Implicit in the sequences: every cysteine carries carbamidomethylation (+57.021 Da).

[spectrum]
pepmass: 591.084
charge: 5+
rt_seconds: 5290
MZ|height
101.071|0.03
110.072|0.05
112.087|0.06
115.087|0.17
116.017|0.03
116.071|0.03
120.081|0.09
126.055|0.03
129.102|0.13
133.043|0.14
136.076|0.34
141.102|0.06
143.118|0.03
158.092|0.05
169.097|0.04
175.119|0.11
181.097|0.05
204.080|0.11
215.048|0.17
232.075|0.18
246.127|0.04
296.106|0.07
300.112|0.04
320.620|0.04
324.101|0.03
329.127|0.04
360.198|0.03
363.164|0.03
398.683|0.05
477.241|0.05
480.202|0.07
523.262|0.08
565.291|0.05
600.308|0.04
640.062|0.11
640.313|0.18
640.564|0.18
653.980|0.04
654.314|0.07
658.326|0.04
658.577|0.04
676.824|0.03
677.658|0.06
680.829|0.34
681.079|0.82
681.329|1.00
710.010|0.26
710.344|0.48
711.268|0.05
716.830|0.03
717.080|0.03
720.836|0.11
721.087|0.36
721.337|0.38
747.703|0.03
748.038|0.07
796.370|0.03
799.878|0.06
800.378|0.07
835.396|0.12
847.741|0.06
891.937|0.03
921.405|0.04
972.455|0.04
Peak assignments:
710.344,y18+++ isotope
136.076,immonium Y
710.010,y18+++
232.075,b2
133.043,immonium C(cam)
835.396,y14-NH3++
204.080,a2
175.119,y1
523.262,y4
748.038,y19+++ isotope
800.378,y13-NH3++ isotope
480.202,int. YCR
654.314,y16+++ isotope
112.087,immonium R-NH3
799.878,y13-NH3++
677.658,y17+++
711.268,b5
158.092,y1-NH3
477.241,y11+++
653.980,y16+++
921.405,b7
329.127,int. PAC
360.198,y3
796.370,y6
891.937,y15-NH3++
101.071,immonium Q
747.703,y19+++
Call: ACYCRIPACIAGERRYGTCIYQGR
Confidence in the match: 90%
Could also be: none close
Formula: C123H195N41O36S4
Calculated mass: 2950.3571 Da
Bonds covered: 10 of 23
Protein match: Neutrophil defensin 1 (DEFA1, P59665)
Observed mass: 2950.384 Da

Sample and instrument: The sample derives from Homo sapiens. Archaeological human dental calculus was analysed by shotgun proteomics to detect the milk whey protein beta-lactoglobulin as a direct, species-specific biomarker of dairy consumption. Individuals from many historic populations spanning the Bronze Age to the 19th century were surveyed. This dataset holds the Q Exactive runs of calculus extracts together with extraction and instrument blanks. The sample: method: Q Exactive, nanoUPLC C18, data-dependent MS/MS; material: archaeological dental calculus; extract: FASP tryptic peptides. These are HCD spectra.